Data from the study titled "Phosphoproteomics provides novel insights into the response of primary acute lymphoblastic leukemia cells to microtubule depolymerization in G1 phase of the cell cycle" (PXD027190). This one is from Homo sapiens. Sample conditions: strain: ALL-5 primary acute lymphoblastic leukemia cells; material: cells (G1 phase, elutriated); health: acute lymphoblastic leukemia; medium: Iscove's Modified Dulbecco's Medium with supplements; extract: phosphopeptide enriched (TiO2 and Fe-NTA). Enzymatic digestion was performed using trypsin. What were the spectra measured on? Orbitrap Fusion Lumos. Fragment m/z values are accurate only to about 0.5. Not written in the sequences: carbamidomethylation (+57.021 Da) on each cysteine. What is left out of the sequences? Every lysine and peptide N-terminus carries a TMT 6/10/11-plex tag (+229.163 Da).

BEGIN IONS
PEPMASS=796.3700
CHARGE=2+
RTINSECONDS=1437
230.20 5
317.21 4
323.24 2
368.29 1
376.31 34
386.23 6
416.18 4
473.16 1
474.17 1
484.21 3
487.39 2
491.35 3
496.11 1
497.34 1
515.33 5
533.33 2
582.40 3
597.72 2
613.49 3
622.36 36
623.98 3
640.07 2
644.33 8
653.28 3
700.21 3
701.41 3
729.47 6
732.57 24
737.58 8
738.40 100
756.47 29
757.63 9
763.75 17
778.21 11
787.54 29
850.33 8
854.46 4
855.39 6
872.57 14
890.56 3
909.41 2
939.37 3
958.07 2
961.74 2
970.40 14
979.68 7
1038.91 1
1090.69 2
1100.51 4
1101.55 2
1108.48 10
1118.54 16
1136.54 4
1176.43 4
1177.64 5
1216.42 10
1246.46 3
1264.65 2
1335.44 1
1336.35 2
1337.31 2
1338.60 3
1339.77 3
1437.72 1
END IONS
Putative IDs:
1. SS(+79.97)EELDMDK 0.95
Mods: phosphorylation on S2
Molecular formula: C57[13C]8H109N12[15N]2O27PS
Calculated mass: 1590.7254 Da
Precursor mass error: +0.0 ppm
Explained intensity: 45%
Cleavages seen: 8 of 8
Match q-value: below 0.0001
Source protein: Zinc finger protein 704 (ZNF704, Q6ZNC4)
Species: Homo sapiens
Precursor neutral mass: 1590.725 Da
Explained peaks:
- 622.36: y3
- 376.31: y1
- 787.54: parent-H2O++
- 1118.54: b8-H3PO4
- 872.57: b6-H3PO4
- 970.40: b6
- 1108.48: y7
- 1216.42: b8
- 644.33: b4-H3PO4
- 737.58: y4
- 850.33: y5
- 979.68: y6
- 386.23: b2-H3PO4
- 855.39: b5
- 515.33: b3-H3PO4
- 1177.64: y8-H3PO4
- 317.21: b1
- 491.35: y2
- 613.49: b3
- 484.21: b2
- 1090.69: y7-H2O